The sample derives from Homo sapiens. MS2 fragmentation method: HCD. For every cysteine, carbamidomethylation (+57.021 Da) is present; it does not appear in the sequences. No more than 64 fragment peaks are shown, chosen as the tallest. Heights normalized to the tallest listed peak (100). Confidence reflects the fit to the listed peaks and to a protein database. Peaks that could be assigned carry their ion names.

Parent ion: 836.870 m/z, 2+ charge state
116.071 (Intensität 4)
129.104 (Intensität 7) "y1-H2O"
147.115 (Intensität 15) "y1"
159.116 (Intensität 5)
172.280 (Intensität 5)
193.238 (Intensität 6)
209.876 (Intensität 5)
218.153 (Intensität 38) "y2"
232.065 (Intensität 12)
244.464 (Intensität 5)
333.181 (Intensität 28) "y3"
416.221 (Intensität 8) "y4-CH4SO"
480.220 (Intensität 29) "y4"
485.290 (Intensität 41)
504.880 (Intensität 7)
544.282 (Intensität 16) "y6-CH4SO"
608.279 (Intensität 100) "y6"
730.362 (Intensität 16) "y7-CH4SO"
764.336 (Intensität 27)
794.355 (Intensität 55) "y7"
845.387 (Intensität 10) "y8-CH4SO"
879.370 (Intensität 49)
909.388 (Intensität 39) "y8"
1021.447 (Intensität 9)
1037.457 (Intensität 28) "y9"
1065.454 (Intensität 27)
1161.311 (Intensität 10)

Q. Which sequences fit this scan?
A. YRRCQDWGAM[+15.9949]DAK (0.99)